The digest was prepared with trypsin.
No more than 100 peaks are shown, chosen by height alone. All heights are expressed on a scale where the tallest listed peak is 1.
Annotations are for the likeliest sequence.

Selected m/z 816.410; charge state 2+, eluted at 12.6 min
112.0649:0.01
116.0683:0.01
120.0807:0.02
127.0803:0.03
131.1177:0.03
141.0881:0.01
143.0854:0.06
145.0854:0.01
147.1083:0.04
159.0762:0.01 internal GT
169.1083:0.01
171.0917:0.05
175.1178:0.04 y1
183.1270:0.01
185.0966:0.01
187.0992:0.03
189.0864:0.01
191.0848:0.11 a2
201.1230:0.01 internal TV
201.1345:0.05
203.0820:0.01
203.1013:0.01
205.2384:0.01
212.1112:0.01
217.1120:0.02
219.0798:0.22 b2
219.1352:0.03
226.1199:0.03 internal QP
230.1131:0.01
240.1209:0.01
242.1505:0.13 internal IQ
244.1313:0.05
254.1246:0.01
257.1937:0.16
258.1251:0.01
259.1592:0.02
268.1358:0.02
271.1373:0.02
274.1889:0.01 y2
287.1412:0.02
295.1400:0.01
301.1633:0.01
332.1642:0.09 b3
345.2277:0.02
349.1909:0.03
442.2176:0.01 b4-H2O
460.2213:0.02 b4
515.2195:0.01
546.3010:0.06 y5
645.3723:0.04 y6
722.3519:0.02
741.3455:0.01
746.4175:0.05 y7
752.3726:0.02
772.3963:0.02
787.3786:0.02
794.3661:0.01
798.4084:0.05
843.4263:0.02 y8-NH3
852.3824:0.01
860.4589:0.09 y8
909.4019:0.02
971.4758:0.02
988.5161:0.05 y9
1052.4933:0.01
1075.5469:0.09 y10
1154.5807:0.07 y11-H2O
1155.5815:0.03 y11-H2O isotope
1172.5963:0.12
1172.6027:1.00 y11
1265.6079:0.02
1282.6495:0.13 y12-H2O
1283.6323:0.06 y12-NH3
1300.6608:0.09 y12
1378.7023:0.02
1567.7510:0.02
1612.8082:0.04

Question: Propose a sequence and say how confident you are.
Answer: SMIQPSQNTVNGTVR
Confidence in the match: almost certain, 99%

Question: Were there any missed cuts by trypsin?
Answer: It has none.

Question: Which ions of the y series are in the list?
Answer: y1, y2, y5, y6, y7, y8, y9, y10, y11 and y12.

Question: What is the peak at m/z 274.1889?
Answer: You are looking at y2 at m/z 274.1889, which corresponds to the last 2 residues (VR), charge 1+.